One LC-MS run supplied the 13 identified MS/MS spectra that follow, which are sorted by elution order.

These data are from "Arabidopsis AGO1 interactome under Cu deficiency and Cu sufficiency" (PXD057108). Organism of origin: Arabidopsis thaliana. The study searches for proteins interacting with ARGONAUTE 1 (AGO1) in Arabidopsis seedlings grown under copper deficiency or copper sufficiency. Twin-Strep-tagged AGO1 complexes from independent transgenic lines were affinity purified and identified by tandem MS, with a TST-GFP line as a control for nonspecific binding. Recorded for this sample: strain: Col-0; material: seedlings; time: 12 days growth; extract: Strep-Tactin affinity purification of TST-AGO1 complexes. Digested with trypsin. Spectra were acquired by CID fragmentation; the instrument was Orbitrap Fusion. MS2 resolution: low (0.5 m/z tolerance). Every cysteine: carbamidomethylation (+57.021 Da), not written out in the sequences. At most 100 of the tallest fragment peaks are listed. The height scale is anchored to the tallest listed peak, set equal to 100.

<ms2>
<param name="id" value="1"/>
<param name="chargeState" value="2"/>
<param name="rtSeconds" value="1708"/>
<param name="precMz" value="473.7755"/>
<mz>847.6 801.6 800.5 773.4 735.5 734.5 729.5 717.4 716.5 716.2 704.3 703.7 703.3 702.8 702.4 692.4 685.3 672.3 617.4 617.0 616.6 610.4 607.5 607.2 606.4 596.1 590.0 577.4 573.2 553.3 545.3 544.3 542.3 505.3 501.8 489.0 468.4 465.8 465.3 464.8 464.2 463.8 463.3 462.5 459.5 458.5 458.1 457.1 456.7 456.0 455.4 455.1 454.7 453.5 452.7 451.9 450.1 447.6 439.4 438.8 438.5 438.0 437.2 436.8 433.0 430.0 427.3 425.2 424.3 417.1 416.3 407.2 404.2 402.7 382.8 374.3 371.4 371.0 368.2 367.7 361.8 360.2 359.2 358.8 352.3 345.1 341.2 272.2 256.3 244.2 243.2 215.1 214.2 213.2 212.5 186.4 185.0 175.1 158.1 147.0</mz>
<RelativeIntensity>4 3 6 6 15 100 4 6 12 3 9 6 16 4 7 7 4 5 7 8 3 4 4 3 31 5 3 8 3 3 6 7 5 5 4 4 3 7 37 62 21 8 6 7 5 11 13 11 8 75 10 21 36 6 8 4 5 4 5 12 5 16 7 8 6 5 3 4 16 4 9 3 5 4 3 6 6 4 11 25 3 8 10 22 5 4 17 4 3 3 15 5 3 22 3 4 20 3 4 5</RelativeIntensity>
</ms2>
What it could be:
1. VLQTMVQK | confident, 99%
Matched intensity: 34%
Fragment ions:
y(1) 147.0
y(3) 374.3
y(4) 505.3
y(5) 606.4
y(6) 734.5
y(6)^2 367.7
y(7) 847.6
b(2) 213.2
b(3) 341.2
b(6) 672.3
b(7) 800.5
a(2) 185.0
b(4)-H2O or y(7)^2 424.3
parent-H2O^2 464.8
y(5) isotope 607.2
y(6) isotope 735.5
b(7) isotope 801.6

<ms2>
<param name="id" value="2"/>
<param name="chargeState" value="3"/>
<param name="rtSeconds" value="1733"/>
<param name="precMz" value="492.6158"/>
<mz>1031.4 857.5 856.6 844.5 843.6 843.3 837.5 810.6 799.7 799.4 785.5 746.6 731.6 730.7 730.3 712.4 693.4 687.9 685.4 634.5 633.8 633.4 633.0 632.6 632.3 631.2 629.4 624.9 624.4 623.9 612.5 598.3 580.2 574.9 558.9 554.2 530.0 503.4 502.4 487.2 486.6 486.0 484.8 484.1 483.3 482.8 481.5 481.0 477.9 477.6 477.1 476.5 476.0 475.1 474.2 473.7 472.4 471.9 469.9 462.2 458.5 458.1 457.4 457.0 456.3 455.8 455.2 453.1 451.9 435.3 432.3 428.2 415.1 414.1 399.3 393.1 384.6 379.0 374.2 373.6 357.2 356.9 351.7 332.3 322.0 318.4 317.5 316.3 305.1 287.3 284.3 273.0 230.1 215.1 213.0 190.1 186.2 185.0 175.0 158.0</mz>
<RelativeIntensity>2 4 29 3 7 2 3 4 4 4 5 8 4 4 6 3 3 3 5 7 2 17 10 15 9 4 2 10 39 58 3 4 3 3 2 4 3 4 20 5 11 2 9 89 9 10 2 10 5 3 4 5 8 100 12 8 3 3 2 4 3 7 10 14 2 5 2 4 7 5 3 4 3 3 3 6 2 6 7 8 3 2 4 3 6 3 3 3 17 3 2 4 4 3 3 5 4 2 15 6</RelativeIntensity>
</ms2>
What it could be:
1. TKSNEAVLMGIGKK | confident, 99%
Matched intensity: 16%
Protein match: Eukaryotic translation initiation factor isoform 4E (EIF(ISO)4E, O04663)
Fragment ions:
y(3) 332.3
y(5) 502.4
y(6) 633.4
y(7) 746.6
y(7)^2 373.6
y(12)^2 623.9
b(8) 843.6
y(5) isotope 503.4
b(8) isotope 844.5

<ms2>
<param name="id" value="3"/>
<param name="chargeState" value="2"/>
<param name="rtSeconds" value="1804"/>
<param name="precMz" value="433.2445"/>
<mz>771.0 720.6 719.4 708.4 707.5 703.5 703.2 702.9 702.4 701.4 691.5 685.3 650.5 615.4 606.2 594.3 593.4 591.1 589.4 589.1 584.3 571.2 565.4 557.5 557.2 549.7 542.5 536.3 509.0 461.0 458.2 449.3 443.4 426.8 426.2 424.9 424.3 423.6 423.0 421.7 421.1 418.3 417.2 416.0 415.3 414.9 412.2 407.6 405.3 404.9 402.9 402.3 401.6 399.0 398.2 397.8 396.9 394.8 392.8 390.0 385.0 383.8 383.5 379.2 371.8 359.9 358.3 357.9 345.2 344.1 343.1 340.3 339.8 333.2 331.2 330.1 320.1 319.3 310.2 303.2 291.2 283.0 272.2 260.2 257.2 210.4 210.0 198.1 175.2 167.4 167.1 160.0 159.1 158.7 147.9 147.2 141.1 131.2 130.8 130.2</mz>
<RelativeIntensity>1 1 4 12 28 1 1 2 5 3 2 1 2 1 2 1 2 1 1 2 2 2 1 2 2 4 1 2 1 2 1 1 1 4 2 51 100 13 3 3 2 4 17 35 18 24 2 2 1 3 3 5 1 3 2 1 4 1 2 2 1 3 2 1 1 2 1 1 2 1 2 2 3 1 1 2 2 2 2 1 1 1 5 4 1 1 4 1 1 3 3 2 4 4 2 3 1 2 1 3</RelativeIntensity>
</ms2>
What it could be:
1. GTGNLYIK | confident, 99%
Matched intensity: 39%
Fragment ions:
y(1) 147.2
y(2) 260.2
y(4) 536.3
y(6) 707.5
b(2) 159.1
b(4) 330.1
b(7) 719.4
y(1)-NH3 130.2
b(7)-H2O 701.4
b(7)-NH3 702.4
a(5) 415.3
parent-H2O^2 424.3
y(6) isotope 708.4

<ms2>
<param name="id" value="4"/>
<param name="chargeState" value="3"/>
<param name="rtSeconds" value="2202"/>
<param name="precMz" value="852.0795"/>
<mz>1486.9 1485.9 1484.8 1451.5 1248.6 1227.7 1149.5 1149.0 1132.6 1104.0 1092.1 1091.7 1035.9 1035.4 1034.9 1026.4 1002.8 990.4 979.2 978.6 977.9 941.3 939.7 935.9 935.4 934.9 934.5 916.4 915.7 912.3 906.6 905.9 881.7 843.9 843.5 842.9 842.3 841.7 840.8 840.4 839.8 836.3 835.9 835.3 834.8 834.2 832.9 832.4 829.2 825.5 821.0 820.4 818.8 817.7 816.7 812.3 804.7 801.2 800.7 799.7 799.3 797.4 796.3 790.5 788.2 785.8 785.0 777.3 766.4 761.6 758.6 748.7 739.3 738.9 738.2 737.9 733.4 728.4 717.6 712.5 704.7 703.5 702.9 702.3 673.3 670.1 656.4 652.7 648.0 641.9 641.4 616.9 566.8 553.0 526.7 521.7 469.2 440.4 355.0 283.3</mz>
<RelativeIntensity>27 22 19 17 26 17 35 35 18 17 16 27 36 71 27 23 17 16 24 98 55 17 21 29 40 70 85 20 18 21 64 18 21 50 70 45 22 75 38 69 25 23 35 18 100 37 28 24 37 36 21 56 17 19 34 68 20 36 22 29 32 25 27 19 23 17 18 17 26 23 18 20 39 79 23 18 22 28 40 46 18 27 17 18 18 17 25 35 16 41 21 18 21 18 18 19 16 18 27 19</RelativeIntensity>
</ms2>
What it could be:
1. SGLDLNSGPGGHETEGRDESTLVAR | confident, 99%
Matched intensity: 14%
Fragment ions:
y(11)^2 616.9
y(15)^2 829.2
y(17)^2 905.9
y(18)^2 934.5
y(19)^2 977.9
y(20)^2 1035.4
y(21)^2 1091.7
y(22)^2 1149.0
b(15) 1451.5
b(17)^2 832.9
y(4)-H2O 440.4
y(19)^3 or b(14)-H2O^2 652.7

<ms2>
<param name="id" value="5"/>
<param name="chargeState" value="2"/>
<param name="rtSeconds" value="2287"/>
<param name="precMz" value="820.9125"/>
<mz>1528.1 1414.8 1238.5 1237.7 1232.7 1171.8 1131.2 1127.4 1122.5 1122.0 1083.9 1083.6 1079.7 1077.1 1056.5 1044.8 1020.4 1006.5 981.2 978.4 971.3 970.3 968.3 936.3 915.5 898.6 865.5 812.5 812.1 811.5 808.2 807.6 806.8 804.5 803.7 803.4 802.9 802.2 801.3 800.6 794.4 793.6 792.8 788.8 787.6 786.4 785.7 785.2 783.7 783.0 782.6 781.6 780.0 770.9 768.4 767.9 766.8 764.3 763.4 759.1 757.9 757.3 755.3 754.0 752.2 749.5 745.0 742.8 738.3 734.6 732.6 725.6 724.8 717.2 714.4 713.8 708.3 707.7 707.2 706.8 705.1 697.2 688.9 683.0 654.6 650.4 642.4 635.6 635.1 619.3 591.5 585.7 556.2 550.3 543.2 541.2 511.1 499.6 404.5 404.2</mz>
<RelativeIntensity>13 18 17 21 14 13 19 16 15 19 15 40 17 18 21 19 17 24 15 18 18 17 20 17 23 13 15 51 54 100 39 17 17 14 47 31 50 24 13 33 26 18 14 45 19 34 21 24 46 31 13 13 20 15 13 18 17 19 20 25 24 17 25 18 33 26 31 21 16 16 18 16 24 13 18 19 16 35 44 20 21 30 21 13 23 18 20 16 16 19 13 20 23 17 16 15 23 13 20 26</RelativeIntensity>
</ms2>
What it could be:
1. ILDQDSGEELHSLGK | confident, 99%
Matched intensity: 15%
Fragment ions:
y(4) 404.2
y(5) 541.2
y(7) 783.7
y(10) 1056.5
y(12)^2 650.4
y(13) 1414.8
y(13)^2 707.7
b(11) 1237.7
b(9)-NH3 970.3
parent-H2O^2 811.5
b(11) isotope 1238.5

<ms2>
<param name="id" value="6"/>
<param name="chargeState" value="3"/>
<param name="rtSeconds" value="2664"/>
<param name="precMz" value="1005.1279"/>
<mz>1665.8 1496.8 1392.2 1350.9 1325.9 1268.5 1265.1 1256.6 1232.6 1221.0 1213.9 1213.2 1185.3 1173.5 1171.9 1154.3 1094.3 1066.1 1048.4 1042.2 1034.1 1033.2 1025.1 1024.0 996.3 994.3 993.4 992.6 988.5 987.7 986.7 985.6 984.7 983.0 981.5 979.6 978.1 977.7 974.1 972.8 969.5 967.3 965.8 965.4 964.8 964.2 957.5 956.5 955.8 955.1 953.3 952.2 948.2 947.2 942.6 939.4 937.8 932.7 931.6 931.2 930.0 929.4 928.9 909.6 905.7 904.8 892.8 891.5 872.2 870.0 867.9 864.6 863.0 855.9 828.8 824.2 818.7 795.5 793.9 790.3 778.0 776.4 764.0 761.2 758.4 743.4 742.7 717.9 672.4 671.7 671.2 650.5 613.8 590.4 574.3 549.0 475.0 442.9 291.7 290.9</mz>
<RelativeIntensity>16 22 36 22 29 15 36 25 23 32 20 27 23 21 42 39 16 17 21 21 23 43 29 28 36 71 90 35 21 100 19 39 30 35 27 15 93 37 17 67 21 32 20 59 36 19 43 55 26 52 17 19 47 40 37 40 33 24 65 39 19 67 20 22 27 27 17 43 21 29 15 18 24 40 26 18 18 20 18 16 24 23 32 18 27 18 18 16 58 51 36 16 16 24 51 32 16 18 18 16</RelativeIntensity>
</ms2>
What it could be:
1. ETKNETQNGDISSLNNSSYPYPPNMGR | fairly confident, 90%
Matched intensity: 11%
Fragment ions:
y(5) 574.3
y(6) 671.2
y(8) 931.6
y(9) 1094.3
y(11) 1268.5
y(13) 1496.8
y(16)^2 892.8
b(19)^2 1042.2
b(21)^2 1171.9
b(22)^2 1221.0
b(16)-H2O^2 864.6
y(8) isotope 932.7

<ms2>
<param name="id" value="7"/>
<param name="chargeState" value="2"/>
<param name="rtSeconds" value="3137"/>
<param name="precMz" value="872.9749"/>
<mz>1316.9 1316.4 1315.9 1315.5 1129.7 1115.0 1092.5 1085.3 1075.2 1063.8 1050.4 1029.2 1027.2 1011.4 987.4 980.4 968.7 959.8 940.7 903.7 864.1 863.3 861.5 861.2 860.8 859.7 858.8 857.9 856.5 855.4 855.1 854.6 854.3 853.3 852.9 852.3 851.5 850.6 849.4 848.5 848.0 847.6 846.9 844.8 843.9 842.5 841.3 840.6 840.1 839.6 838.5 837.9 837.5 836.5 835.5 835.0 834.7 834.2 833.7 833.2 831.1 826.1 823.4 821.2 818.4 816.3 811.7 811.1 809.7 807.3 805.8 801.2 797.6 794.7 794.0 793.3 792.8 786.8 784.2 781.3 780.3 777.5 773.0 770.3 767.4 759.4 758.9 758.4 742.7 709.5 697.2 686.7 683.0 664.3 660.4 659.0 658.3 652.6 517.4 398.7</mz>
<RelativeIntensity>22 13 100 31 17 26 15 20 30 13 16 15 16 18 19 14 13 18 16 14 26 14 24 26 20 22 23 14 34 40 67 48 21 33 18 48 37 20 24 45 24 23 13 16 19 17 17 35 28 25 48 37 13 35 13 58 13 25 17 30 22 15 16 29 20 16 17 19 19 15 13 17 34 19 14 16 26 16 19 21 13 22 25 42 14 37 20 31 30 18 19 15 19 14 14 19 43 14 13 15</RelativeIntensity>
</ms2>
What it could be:
1. SGALTPQQNALFTQIR | fairly confident, 90%
Matched intensity: 13%
Fragment ions:
y(4) 517.4
y(5) 664.3
y(6) 777.5
y(7) 848.5
y(11) 1315.9
y(11)^2 658.3
y(14)^2 801.2
parent-H2O^2 864.1
y(7) isotope 849.4

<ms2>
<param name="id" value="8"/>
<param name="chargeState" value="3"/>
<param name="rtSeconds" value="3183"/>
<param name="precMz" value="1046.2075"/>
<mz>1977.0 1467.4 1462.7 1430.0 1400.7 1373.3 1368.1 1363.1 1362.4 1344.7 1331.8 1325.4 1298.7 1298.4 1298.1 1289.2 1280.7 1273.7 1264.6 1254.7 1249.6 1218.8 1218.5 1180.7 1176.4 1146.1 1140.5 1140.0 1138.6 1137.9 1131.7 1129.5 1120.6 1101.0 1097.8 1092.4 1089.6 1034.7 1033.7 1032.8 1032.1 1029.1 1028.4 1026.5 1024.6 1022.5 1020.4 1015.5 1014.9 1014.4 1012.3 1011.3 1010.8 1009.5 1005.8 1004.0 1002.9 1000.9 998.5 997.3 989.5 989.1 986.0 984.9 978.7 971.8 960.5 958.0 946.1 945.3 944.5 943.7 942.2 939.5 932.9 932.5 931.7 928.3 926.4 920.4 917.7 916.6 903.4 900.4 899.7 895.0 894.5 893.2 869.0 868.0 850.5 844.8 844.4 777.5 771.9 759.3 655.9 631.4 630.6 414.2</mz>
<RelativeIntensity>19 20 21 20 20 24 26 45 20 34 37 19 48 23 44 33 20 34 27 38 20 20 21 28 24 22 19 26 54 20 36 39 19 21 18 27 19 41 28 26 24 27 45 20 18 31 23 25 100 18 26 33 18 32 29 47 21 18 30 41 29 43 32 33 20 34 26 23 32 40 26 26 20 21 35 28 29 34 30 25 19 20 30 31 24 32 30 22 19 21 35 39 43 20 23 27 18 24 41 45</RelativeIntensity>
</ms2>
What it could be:
1. TEVETKTETTEPISSTAISSTVTLSEPLGK | fairly confident, 90%
Matched intensity: 21%
Protein match: SWIB complex BAF60b domain-containing protein (At4g22360, Q93YR5)
Fragment ions:
y(4) 414.2
y(6) 630.6
y(8) 844.4
y(9) 943.7
y(11) 1131.7
y(12) 1218.5
y(13) 1331.8
y(19)^2 944.5
y(20)^2 1009.5
y(25)^2 1289.2
b(10) 1120.6
b(11) 1249.6
b(16)^2 868.0
b(17)^2 903.4
b(19)^2 1004.0
b(21)^2 1097.8
b(25)^2 1298.1
b(26)^2 1362.4
b(28)^2 1467.4
b(17)-H2O^2 894.5

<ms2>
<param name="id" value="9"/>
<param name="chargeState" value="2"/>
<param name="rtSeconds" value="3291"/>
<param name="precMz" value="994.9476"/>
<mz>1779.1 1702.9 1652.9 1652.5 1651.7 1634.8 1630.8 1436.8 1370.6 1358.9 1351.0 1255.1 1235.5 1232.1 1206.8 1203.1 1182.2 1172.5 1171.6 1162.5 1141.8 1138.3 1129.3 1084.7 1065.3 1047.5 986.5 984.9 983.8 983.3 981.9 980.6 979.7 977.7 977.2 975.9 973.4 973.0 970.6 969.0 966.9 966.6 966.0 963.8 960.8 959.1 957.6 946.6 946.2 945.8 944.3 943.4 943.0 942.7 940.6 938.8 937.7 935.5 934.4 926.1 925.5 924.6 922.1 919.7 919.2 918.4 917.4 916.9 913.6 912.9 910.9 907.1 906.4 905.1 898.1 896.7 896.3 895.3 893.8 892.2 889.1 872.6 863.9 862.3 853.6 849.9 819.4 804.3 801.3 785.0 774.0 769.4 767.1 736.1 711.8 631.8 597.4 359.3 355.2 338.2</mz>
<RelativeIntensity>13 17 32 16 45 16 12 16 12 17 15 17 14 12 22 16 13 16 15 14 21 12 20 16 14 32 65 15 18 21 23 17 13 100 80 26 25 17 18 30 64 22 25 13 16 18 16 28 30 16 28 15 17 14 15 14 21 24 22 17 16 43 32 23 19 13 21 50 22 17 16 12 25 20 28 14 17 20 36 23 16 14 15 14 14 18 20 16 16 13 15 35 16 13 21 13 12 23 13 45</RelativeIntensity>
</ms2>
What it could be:
1. [Gln->pyro-Glu]-QLLDDASTDIDQHTDYR | fairly confident, 90%
Matched intensity: 10%
Fragment ions:
y(6) 819.4
y(7) 934.4
y(8) 1047.5
y(9) 1162.5
y(14) 1651.7
y(7)-NH3 917.4
y(2) or b(3) 338.2
y(7)-NH3 isotope 918.4

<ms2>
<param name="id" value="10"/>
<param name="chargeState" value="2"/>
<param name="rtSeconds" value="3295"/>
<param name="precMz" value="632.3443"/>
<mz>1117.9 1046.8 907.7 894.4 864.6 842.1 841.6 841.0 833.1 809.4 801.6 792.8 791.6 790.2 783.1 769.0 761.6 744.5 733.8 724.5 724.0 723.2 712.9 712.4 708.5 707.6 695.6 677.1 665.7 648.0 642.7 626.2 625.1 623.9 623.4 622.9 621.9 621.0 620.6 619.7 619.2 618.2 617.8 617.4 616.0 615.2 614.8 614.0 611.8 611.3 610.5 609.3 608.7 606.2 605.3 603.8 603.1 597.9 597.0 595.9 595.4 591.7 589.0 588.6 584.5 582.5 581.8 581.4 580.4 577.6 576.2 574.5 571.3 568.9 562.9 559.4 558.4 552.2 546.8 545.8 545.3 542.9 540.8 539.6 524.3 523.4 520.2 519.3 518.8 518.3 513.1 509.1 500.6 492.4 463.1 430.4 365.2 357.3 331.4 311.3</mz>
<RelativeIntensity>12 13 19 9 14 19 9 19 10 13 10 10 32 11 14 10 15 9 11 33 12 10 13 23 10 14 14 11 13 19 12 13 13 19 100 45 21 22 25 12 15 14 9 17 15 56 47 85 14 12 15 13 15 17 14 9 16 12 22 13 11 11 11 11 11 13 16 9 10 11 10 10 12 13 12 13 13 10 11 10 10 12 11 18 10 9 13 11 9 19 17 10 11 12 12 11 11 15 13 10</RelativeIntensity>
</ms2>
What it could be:
1. CPVSISIAAFAK | fairly confident, 90%
Matched intensity: 9%
Fragment ions:
y(3) 365.2
y(9) 907.7
b(3) 357.3
parent-H2O^2 623.4

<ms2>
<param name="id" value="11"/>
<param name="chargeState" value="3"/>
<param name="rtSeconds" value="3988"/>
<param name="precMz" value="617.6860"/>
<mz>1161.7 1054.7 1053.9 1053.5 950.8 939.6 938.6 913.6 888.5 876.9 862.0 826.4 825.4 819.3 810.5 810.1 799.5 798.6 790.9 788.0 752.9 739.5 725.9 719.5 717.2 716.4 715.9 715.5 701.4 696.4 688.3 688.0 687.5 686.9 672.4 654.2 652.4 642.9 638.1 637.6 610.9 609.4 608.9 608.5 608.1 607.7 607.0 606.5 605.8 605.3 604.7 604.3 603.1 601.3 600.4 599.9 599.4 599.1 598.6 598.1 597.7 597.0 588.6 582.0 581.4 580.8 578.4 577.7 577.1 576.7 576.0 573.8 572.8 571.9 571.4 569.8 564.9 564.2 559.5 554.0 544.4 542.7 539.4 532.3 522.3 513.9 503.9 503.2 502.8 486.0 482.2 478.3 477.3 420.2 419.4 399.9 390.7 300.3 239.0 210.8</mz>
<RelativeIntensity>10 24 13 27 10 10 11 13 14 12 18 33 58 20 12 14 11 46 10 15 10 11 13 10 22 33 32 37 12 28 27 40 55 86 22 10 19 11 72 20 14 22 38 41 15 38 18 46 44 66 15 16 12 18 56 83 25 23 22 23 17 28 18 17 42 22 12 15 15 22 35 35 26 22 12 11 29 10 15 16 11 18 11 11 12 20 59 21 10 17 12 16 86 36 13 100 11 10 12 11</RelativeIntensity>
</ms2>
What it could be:
1. [Gln->pyro-Glu]-QRLEWEIDPSKLIIK | fairly confident, 90%
Matched intensity: 16%
Protein match: Serine/threonine-protein kinase 52 (CBC2, Q9FGB1)
Fragment ions:
y(6) 701.4
y(7) 798.6
y(7)^2 399.9
y(8) 913.6
y(9)^2 513.9
y(10)^2 578.4
b(5) 696.4
b(6) 825.4
b(7) 938.6
b(8) 1053.5
b(9)^2 576.0
y(7) isotope 799.5
b(6) isotope 826.4

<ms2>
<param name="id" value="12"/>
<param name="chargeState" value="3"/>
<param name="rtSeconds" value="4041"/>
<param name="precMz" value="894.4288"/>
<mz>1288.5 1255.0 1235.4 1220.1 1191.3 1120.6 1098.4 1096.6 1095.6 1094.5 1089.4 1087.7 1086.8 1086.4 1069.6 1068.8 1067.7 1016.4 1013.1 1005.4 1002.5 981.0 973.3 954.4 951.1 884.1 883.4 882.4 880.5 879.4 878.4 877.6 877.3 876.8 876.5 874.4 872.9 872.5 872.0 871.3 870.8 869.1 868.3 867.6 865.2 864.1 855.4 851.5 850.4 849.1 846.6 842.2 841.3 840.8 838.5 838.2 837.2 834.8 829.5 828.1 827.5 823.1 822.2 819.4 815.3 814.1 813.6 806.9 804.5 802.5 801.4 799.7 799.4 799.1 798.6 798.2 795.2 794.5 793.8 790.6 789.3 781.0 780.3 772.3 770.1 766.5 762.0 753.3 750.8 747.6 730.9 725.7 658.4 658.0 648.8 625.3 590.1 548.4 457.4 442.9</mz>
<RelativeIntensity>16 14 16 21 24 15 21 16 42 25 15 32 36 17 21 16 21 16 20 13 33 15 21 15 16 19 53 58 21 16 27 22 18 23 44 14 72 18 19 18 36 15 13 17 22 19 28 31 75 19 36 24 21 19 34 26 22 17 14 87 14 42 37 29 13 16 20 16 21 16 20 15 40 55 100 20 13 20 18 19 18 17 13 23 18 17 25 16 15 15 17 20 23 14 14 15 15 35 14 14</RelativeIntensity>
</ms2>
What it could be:
1. NMAGGNLNGSGLPSNSDPFGSLVGFGSK | fairly confident, 90%
Matched intensity: 14%
Fragment ions:
y(8) 794.5
y(11) 1095.6
y(11)^2 548.4
y(16)^2 798.6
b(7) 658.4
b(8) 772.3
b(9) 829.5
b(11) 973.3
b(12) 1086.4
b(17)^2 793.8
y(11) isotope 1096.6

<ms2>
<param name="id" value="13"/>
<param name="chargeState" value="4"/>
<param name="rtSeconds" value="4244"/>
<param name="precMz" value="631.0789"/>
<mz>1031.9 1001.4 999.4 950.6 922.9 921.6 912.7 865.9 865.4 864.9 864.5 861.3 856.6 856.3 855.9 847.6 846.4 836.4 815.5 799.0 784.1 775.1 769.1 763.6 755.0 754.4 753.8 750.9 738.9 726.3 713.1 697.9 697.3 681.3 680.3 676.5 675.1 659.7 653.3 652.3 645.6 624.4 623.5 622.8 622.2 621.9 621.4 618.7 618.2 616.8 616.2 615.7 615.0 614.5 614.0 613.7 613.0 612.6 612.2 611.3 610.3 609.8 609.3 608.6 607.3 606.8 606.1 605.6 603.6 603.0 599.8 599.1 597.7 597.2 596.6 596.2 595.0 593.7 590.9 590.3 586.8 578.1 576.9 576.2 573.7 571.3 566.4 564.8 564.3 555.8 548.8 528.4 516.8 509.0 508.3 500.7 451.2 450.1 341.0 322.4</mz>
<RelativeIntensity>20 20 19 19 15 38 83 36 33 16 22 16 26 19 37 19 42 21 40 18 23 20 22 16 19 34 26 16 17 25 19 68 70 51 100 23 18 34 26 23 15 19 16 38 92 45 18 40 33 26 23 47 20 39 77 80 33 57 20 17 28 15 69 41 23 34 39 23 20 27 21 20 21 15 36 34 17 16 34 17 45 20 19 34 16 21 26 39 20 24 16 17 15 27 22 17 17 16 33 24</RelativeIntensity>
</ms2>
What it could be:
1. EAMDKLVEVLLEKETIGGDEFR | confident, 99%
Matched intensity: 16%
Fragment ions:
y(2) 322.4
y(3) 451.2
y(4) 566.4
y(6) 680.3
y(12)^2 697.3
y(13)^2 753.8
b(9)^2 508.3
b(10)^2 564.8
b(11)^2 621.4
b(15)^2 865.4
b(16)^2 921.6
y(6) isotope 681.3